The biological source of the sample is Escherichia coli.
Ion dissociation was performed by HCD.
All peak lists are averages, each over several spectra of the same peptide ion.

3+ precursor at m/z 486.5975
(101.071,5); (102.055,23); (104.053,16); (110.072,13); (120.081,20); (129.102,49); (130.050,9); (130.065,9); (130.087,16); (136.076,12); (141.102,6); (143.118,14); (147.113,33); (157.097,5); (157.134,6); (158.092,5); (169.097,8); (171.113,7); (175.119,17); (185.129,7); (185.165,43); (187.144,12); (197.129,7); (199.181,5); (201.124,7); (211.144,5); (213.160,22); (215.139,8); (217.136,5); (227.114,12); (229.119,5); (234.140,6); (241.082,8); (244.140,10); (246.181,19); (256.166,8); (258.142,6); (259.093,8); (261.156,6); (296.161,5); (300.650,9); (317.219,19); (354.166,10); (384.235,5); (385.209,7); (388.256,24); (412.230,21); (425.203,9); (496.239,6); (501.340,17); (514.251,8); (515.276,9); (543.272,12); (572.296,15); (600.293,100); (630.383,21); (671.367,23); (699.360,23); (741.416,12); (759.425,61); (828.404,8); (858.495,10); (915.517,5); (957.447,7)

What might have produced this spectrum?
* SRPAMGVEELAAVK | 0.99

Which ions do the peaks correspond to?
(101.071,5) [none]; (102.055,23) [immonium E]; (104.053,16) [immonium M]; (110.072,13) [none]; (120.081,20) [none]; (129.102,49) [y1-H2O]; (130.050,9) [none]; (130.065,9) [none]; (130.087,16) [y1-NH3]; (136.076,12) [none]; (141.102,6) [int. PA-CO]; (143.118,14) [int. AV-CO]; (147.113,33) [y1]; (157.097,5) [int. GV]; (157.134,6) [int. LA-CO]; (158.092,5) [none]; (169.097,8) [int. PA]; (171.113,7) [int. AV]; (175.119,17) [none]; (185.129,7) [int. LA]; (185.165,43) [none]; (187.144,12) [none]; (197.129,7) [none]; (199.181,5) [none]; (201.124,7) [int. VE-CO]; (211.144,5) [none]; (213.160,22) [none]; (215.139,8) [none]; (217.136,5) [none]; (227.114,12) [b2-NH3]; (229.119,5) [int. VE]; (234.140,6) [none]; (241.082,8) [int. EE-H2O]; (244.140,10) [b2]; (246.181,19) [y2]; (256.166,8) [int. LAA]; (258.142,6) [none]; (259.093,8) [int. EE]; (261.156,6) [none]; (296.161,5) [none]; (300.650,9) [b6(2+)]; (317.219,19) [y3]; (354.166,10) [none]; (384.235,5) [a4]; (385.209,7) [int. ELAA]; (388.256,24) [y4]; (412.230,21) [b4]; (425.203,9) [none]; (496.239,6) [none]; (501.340,17) [y5]; (514.251,8) [none]; (515.276,9) [a5]; (543.272,12) [b5]; (572.296,15) [a6]; (600.293,100) [b6]; (630.383,21) [y6]; (671.367,23) [a7]; (699.360,23) [b7]; (741.416,12) [y7-H2O]; (759.425,61) [y7]; (828.404,8) [b8]; (858.495,10) [y8]; (915.517,5) [y9]; (957.447,7) [b9]

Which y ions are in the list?
y1, y2, y3, y4, y5, y6, y7, y8 and y9.

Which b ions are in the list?
b2, b4, b5, b6, b7, b8 and b9.

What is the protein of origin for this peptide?
UDP-4-amino-4-deoxy-L-arabinose--oxoglutarate aminotransferase (arnB, P77690), residues 14 to 27.

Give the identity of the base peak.
mz=600.293; ion=b6; description=the first 6 residues (SRPAMG), charge 1+